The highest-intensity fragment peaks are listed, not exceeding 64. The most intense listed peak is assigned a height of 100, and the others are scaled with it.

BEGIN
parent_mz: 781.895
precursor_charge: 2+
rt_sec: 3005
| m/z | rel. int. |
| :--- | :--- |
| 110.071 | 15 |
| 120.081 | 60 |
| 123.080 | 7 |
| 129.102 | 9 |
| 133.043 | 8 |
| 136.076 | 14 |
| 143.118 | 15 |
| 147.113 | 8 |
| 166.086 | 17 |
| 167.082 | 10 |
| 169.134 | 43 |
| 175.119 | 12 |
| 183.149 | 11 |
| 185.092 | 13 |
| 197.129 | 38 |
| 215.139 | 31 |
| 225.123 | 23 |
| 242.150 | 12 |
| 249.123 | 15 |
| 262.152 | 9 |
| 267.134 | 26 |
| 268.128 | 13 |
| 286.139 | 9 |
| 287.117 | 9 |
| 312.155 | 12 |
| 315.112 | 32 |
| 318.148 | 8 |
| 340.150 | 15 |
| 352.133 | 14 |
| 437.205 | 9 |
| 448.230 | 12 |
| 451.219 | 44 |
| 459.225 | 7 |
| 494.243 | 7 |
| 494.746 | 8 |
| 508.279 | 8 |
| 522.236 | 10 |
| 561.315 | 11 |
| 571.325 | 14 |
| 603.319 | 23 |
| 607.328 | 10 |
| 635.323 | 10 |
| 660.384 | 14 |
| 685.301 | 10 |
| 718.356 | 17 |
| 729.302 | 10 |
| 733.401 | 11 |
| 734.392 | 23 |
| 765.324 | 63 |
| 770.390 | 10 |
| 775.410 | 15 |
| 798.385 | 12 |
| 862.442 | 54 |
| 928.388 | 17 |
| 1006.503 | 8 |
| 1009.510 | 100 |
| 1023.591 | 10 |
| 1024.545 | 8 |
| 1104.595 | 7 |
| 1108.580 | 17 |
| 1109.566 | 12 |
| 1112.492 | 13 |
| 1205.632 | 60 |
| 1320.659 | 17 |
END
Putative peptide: ELDPVFSDVLWSR
Confidence: almost certain
Mods: none
Monoisotopic mass: 1561.7777 Da
Share of listed intensity explained: 49%
Backbone bonds with an ion: 11 of 12
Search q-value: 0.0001
Protein match: TIGR03085 family protein (C0Q91_25355, D6AWQ1)
Taxon: Streptomyces albidoflavus
Neutral mass: 1561.775 Da
Residues the ladder does not order: E1-L2
Ion assignments: 120.081 imm(F), 169.134 int PV-CO, 175.119 y1, 197.129 int PV, 215.139 a2, 225.123 b2-H2O, 262.152 y2, 312.155 int DPV, 340.150 b3-H2O, 437.205 b4-H2O, 448.230 y3, 459.225 int DPVF, 561.315 y4, 603.319 y10++, 660.384 y5, 775.410 y6, 862.442 y7, 1009.510 y8, 1108.580 y9, 1205.632 y10, 1320.659 y11

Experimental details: Peptides were generated by digestion with trypsin. Precursors were fragmented using HCD; instrument: Orbitrap Exploris 480.